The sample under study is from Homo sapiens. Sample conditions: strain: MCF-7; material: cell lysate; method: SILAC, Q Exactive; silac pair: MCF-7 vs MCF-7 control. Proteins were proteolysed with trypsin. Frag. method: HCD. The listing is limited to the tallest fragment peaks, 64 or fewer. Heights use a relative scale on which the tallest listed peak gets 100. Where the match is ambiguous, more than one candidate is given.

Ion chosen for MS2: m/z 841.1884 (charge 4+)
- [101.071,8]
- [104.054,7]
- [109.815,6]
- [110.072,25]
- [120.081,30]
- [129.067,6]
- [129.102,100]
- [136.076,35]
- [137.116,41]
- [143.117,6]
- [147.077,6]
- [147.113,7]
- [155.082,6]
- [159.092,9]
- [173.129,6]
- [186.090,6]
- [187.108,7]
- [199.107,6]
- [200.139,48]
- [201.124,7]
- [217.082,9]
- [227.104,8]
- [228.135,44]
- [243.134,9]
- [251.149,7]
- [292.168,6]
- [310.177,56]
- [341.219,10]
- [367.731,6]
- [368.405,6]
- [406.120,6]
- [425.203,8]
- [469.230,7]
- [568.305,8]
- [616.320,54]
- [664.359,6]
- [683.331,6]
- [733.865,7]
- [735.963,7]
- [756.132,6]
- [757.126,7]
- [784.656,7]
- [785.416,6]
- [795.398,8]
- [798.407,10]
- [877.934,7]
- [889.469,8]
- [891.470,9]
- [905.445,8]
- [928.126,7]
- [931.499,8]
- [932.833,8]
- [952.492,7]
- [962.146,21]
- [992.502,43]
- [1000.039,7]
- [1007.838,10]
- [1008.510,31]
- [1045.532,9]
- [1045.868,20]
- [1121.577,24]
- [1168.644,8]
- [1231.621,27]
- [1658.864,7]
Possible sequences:
1. NIIHGSDSVKSAEKEISLWFKPEELVDYK [90%]
PTMs: none
Molecular formula: C153H237N37O48
Precursor error: +0.1 ppm
Share of listed intensity explained: 63%
From protein: Nucleoside diphosphate kinase B (NME2, P22392)
Species: Homo sapiens
Order not shown by the fragments: N1-I2, G5-E15, I16-F20, P22-V26
Marked peaks:
ion	m/z
immonium H	110.072
immonium F	120.081
y1-H2O	129.102
immonium Y	136.076
y2-NH3²⁺	147.077
y1	147.113
immonium W	159.092
int IS-CO	173.129
int SV	187.108
int PE-CO	199.107
a2	200.139
int IS	201.124
int PE	227.104
b2	228.135
int EI	243.134
int IH	251.149
y2-H2O	292.168
y2	310.177
b3	341.219
y3	425.203
int PEEL	469.230
y26⁴⁺	756.132
b15²⁺	798.407
b17-H2O²⁺	889.469
b9-H2O	905.445
y25³⁺	962.146
y8	992.502
y26³⁺	1007.838
y27³⁺	1045.532
y27³⁺+i	1045.868
b20²⁺	1121.577